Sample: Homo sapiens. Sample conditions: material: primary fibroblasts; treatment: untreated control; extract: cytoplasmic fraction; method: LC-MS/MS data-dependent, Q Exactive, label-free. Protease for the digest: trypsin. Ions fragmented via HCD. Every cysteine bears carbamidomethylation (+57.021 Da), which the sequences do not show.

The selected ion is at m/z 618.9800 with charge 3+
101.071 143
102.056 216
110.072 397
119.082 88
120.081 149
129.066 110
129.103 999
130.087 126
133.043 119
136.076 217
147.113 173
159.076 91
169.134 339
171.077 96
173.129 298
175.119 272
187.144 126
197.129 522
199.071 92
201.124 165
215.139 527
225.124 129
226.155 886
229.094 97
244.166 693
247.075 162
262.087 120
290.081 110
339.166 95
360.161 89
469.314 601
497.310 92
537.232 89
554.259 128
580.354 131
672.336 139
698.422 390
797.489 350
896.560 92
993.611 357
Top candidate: ELNN[+0.9840]TCEPVVTQPKPK
Match confidence: 0.70
Could also be: ELN[+0.9840]NTCEPVVTQPKPK (confidence 0.15)
Protein's organism: Homo sapiens
Peak identities (top candidate): 147.113 (y(1)) | 244.166 (y(2)) | 469.314 (y(4)) | 698.422 (y(6)) | 797.489 (y(7)) | 896.560 (y(8)) | 993.611 (y(9)) | 497.310 (y(9)^2+) | 129.103 (y(1)-H2O) | 130.087 (y(1)-NH3) | 226.155 (y(2)-H2O) | 225.124 (b(2)-H2O) | 339.166 (b(3)-H2O) | 102.056 (a(1)) | 215.139 (a(2)) | 101.071 (imm. Q) | 133.043 (imm. C(cam))